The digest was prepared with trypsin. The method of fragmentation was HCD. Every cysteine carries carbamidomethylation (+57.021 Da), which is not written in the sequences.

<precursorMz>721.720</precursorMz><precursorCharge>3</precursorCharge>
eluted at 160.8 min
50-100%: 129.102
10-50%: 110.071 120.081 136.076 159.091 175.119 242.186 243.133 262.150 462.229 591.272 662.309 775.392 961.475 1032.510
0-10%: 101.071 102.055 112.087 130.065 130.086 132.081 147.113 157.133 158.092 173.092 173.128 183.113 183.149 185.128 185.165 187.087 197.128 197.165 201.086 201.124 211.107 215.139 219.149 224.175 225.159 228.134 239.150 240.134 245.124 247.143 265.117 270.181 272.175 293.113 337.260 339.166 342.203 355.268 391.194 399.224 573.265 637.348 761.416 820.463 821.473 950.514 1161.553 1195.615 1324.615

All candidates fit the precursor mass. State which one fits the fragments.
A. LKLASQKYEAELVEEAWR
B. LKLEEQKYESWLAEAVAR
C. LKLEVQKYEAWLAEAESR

C fits best.

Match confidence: 0.98
Peak annotations:
175.119,y1
262.150,y2
391.194,y3
462.229,y4
591.272,y5
662.309,y6
775.392,y7
961.475,y8
1032.510,y9
1161.553,y10
1324.615,y11
242.186,b2
355.268,b3
158.092,y1-NH3
245.124,y2-NH3
573.265,y5-H2O
224.175,b2-H2O
225.159,b2-NH3
337.260,b3-H2O
157.133,int LA-CO
173.092,int EA-CO
185.128,int LA
201.086,int EA
215.139,int LE-CO
228.134,int VQ
243.133,int LE
265.117,int YE-CO
293.113,int YE
342.203,int LEV
101.071,Q immonium
102.055,E immonium
112.087,R-NH3 immonium
136.076,Y immonium
159.091,W immonium